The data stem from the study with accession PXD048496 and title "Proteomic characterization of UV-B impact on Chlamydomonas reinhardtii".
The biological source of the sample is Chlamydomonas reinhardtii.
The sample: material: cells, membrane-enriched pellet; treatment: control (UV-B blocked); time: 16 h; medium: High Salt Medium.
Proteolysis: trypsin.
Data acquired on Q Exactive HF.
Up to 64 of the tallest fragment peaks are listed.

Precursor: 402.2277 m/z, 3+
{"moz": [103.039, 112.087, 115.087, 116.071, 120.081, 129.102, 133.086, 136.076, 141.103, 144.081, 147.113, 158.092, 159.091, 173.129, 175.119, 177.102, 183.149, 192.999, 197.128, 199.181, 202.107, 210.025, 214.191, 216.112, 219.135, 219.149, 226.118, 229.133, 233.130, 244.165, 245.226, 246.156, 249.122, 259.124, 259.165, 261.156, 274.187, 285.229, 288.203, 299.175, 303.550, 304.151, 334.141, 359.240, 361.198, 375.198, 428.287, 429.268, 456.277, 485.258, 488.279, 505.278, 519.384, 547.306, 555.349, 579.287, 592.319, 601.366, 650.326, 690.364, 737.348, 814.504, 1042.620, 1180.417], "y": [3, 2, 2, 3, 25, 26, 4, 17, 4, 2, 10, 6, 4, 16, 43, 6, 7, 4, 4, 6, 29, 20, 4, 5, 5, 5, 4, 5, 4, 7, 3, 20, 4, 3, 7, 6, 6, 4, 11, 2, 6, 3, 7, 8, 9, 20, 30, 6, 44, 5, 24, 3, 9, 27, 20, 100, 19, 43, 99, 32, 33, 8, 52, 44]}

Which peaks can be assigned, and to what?
112.087 (immonium R-NH3); 120.081 (immonium F); 158.092 (y1-NH3); 175.119 (y1); 214.191 (a2); 246.156 (y2); 334.141 (int GFE); 375.198 (y3); 428.287 (a4); 456.277 (b4); 555.349 (b5); 579.287 (y5); 650.326 (y6)

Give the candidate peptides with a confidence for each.
  KIDVVAGFEAR (prob. 99%)